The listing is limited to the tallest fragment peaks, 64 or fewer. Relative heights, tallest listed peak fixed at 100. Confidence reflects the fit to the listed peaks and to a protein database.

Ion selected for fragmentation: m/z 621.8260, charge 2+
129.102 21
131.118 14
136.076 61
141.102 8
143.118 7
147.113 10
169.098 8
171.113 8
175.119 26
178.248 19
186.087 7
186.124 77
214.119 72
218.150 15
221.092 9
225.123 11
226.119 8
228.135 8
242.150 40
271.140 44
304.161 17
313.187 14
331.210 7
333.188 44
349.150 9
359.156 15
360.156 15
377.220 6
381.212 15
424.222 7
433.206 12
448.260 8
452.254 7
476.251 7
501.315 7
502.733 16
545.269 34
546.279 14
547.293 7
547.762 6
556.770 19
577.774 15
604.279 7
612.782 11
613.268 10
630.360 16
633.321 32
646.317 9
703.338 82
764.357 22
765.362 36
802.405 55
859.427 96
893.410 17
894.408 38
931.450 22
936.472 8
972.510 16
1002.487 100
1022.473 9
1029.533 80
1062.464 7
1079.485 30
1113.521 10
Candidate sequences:
  NVGLGVGTPDTGR (high, 99%)
Monoisotopic mass: 1241.6364 Da; Explained intensity: 45%; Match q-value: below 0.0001; Measured neutral mass: 1241.637 Da; Order taken from the database: N1-V2, P9-D10, T11-G12
Ions assigned: y1 = 175.12 | y3 = 333.19 | y5 = 545.27 | y6 = 646.32 | y7 = 703.34 | y8 = 802.41 | y9 = 859.43 | y10 = 972.51 | y11 = 1029.53 | b2 = 214.12 | b3 = 271.14 | b5-NH3 = 424.22 | a2 = 186.12 | internal-GL-CO = 143.12 | internal-GL = 171.11 | internal-GLG = 228.14
Likely co-fragmented peptide: YGQEMSIEER (2+, m/z 621.28): b2 = 221.09 | y2 = 304.16 | b3 = 349.15 | y3 = 433.21 | y5 = 633.32 | y6 = 764.36 | y7 = 893.41

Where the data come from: Derived from Moorella thermoacetica ATCC 39073. Protease for the digest: trypsin. Data were collected with HCD fragmentation on Orbitrap Fusion Lumos.